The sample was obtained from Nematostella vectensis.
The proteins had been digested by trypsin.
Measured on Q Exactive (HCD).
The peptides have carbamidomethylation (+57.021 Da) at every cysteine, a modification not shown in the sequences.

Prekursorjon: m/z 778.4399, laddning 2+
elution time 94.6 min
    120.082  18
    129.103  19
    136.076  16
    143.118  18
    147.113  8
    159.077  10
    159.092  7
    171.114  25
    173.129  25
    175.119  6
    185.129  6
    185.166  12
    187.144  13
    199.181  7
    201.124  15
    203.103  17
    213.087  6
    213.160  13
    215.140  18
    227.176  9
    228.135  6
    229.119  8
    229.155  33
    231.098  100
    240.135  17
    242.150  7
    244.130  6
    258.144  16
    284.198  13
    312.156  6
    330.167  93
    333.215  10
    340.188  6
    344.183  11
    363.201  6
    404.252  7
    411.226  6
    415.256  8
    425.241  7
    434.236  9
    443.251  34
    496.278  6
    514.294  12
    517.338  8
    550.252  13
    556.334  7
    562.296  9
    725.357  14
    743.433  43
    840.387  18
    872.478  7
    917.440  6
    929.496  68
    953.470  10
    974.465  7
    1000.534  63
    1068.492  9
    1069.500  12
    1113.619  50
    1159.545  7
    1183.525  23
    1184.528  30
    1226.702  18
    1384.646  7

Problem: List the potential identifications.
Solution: TEVILAGEPELASVK
How sure: very high, 99%

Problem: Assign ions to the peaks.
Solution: b2 at 231.098 | b3 at 330.167 | y9 at 929.496 | y10 at 1000.534 | y11 at 1113.619 | y7 at 743.433 | b4 at 443.251 | y2-17 at 229.155 | y1-18 at 129.103 | y12 at 1226.702 | ASV-18 internal at 240.135 | a2 at 203.103 | ASV internal at 258.144 | EV-28 internal at 201.124 | VI internal at 213.160 | VI-28 internal at 185.166 | y3 at 333.215 | AS internal at 159.077 | IL internal at 227.176 | y1 at 147.113 | a4 at 415.256 | EV internal at 229.119 | y5 at 517.338 | y8 at 872.478 | y4 at 404.252 | LAG internal at 242.150 | b4-18 at 425.241 | IL-28 internal at 199.181 | b5 at 556.334 | LA internal at 185.129 | PEL internal at 340.188 | b2-18 at 213.087 | PELA internal at 411.226 | b3-18 at 312.156

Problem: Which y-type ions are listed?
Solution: y1, y3, y4, y5, y7, y8, y9, y10, y11 and y12.

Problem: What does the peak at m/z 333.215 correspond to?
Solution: The peak at m/z 333.215 is y3: the last 3 residues (SVK), charge 1+.

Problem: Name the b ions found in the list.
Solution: b2, b3, b4 and b5.

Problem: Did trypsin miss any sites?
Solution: None were missed.